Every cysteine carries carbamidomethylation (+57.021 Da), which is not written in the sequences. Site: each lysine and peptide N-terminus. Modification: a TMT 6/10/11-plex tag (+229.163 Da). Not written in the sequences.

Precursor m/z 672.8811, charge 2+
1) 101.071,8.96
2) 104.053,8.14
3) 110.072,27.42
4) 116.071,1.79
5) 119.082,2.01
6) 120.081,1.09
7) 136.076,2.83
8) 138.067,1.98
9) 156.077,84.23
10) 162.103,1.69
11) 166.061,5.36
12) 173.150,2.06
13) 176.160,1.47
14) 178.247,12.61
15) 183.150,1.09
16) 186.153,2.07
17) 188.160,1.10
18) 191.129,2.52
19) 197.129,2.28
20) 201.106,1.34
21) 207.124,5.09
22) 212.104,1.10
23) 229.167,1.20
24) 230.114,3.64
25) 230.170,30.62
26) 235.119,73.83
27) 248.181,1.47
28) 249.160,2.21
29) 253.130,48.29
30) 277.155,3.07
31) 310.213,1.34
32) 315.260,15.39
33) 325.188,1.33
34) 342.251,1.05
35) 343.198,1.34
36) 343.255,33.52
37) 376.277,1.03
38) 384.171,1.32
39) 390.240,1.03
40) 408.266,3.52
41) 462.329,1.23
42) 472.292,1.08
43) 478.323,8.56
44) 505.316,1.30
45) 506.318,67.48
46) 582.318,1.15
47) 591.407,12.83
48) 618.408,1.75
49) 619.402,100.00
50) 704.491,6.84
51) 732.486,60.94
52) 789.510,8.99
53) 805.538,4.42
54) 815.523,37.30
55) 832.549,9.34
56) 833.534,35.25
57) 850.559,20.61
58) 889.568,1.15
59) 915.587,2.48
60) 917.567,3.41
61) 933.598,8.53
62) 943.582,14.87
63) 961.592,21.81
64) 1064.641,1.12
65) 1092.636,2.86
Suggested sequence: LYLLTQMPH
How sure: 0.99
Could also be: none found
Modified residues: only the fixed ones
Calculated monoisotopic mass: 1343.7474 Da
Precursor mass error: +0.2 ppm
Matched intensity: 87%
Backbone bonds with an ion: 8 of 8
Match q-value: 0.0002
Protein's organism: Homo sapiens
Precursor neutral mass: 1343.748 Da
Order taken from the database: none
Fragment assignments: 101.071 is immonium Q, 104.053 is immonium M, 110.072 is immonium H, 136.076 is immonium Y, 138.067 is y1-H2O, 156.077 is y1, 212.104 is int TQ-H2O, 230.114 is int TQ, 230.170 is whole tag, 235.119 is y2-H2O, 249.160 is int YL-CO, 253.130 is y2, 277.155 is int YL, 315.260 is a1, 325.188 is int LTQ-H2O, 343.198 is int LTQ, 343.255 is b1, 384.171 is y3, 390.240 is int YLL, 478.323 is a2, 506.318 is b2, 591.407 is a3, 619.402 is b3, 704.491 is a4, 732.486 is b4, 805.538 is a5, 815.523 is b5-H2O, 833.534 is b5, 933.598 is a6, 943.582 is b6-H2O, 961.592 is b6, 1064.641 is a7, 1092.636 is b7

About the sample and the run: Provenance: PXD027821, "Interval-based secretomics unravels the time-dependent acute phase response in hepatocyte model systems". Sample source (organism): Homo sapiens. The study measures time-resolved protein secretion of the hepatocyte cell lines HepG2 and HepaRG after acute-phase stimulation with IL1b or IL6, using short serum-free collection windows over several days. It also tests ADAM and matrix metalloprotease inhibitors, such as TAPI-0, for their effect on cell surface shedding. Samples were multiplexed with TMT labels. Sample details: material: secretome (cell culture supernatant). Digestion of the proteins employed trypsin. Source instrument: Q Exactive.